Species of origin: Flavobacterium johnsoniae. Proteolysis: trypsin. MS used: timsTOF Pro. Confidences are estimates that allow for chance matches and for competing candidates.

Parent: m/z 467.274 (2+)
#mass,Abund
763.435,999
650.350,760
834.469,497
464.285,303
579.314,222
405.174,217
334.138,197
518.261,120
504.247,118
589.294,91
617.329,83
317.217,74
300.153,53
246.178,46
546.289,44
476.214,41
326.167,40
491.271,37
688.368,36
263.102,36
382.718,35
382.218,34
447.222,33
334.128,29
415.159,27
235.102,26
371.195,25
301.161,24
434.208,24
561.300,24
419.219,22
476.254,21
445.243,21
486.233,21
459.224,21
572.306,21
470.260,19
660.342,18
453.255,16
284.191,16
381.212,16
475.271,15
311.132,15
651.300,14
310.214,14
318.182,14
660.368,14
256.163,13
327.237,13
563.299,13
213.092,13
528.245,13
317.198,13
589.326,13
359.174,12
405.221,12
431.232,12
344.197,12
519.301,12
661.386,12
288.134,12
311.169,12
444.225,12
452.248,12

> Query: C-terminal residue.
K = lysine.

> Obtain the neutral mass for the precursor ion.
The expression (m/z − 1.00728) × 2 evaluates to 932.533 Da.

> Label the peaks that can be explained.
y2 +VK	246.178
y3 +A	317.217
y4 +F	464.285
y5 +D	579.314
y6 +A	650.350
y7 +L	763.435
y7++	382.218
y8 +A	834.469
b5	470.260
b6 +F	617.329
b7 +A	688.368
y5-H2O	561.300
b5-H2O	452.248
a7	660.368
int. ALA	256.163
int. DF	263.102
int. LAD	300.153
int. FAV	318.182
int. ADF	334.138
int. ADFA	405.174
int. LADF	447.222

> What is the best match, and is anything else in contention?
VALADFAVK
P(correct): 99%

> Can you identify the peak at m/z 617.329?
The ion observed at m/z 617.329 is b6. It represents the first 6 residues (VALADF), charge 1+.

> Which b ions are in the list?
b5, b6 and b7.